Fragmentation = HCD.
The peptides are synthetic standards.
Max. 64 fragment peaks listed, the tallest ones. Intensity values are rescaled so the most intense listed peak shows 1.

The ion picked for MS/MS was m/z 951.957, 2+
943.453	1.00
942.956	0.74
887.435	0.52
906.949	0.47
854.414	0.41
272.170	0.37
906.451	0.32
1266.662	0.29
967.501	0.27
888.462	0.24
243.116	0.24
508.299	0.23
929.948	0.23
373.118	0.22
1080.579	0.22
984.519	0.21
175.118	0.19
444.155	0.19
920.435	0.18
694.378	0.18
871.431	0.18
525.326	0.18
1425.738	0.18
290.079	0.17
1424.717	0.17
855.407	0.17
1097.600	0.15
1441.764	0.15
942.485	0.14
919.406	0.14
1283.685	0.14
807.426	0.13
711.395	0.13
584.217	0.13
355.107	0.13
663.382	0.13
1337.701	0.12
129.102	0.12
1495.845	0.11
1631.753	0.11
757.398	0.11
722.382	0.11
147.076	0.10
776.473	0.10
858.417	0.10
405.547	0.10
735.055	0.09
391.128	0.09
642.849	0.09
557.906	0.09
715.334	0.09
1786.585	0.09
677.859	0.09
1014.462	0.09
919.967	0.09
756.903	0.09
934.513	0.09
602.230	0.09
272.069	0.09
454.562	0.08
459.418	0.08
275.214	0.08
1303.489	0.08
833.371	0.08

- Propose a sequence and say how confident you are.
  EC(cam)TASAWLIC(cam)WPRPR [0.99]

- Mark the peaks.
  175.118 y1, 272.170 y2, 525.326 y4, 711.395 y5, 871.431 y6, 984.519 y7, 1097.600 y8, 1283.685 y9, 677.859 y10^2+, 1441.764 y11, 756.903 y12^2+, 807.426 y13^2+, 887.435 y14^2+, 290.079 b2, 391.128 b3, 919.406 b8, 1631.753 b13, 508.299 y4-NH3, 694.378 y5-NH3, 854.414 y6-NH3, 967.501 y7-NH3, 1080.579 y8-NH3, 1266.662 y9-NH3, 1337.701 y10-NH3, 1424.717 y11-NH3, 272.069 b2-H2O, 373.118 b3-H2O, 444.155 b4-H2O, 602.230 b6-H2O, 1014.462 b9-H2O, 942.956 parent-H2O^2+, 943.453 parent-NH3^2+, 757.398 y12^2+ isotope

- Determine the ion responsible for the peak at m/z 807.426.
  Assignment for m/z 807.426: y13^2+, i.e. the last 13 residues (TASAWLICWPRPR), charge 2+.